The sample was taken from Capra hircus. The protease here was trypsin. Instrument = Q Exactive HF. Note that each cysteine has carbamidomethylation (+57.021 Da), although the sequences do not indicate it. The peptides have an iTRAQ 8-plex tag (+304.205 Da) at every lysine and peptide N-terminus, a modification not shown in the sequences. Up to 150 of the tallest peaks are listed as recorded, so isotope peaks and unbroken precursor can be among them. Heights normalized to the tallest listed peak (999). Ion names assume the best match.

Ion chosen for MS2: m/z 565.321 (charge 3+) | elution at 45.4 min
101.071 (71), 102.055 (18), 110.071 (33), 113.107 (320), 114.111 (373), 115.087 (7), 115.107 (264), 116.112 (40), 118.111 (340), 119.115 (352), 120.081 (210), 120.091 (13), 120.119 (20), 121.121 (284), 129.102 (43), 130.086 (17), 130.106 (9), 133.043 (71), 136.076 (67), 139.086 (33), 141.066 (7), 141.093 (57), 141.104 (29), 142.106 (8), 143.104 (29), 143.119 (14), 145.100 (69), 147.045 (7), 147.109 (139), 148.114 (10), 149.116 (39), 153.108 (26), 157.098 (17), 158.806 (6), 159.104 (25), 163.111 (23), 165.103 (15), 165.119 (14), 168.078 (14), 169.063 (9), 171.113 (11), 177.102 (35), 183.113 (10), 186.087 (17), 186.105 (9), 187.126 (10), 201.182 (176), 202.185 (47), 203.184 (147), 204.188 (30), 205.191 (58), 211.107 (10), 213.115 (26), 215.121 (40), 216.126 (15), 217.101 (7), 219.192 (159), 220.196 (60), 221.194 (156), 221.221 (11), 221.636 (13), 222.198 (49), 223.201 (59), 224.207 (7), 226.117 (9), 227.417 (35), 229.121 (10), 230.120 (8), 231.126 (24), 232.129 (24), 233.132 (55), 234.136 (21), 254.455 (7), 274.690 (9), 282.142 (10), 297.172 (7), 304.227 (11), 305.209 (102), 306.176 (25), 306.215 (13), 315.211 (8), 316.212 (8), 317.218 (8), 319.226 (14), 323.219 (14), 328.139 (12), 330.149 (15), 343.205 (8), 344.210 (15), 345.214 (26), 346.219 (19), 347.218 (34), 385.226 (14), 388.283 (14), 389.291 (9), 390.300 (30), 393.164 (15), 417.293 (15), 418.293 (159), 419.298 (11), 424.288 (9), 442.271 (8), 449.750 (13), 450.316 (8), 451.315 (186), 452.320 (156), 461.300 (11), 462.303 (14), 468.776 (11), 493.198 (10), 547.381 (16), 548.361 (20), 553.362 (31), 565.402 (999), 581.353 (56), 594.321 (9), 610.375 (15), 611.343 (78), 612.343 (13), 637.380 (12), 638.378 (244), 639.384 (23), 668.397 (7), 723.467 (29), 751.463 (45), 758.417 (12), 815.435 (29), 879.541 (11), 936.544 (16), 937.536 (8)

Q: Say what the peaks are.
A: y1 +K = 451.315; y2 +C = 611.343; y2^2+ = 306.176; y3 +F = 758.417; y4 +G = 815.435; b1 +L = 418.293; b2 +Y = 581.353; b3 +G = 638.378; b4 +I = 751.463; b5 +Q = 879.541; b6 +G = 936.544; y2-17 = 594.321; a1 = 390.300; a2 = 553.362; a3 = 610.375; a4 = 723.467; imm Q = 101.071; imm C(cam) = 133.043; imm Y = 136.076; whole tag = 305.209; tag reporter = 113.107; tag reporter = 114.111; tag reporter = 115.107; tag reporter = 116.112; tag reporter = 118.111; tag reporter = 119.115; tag reporter = 120.119; tag reporter = 121.121; whole tag M+1 = 306.215; b1 M+1 = 419.298; y2 M+1 = 612.343; b3 M+1 = 639.384

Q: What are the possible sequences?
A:
1. LYGIQGFCK - secure, 99%

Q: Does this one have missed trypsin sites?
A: No missed cleavages.

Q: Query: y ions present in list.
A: y1, y2, y3 and y4.

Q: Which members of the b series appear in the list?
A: b1, b2, b3, b4, b5 and b6.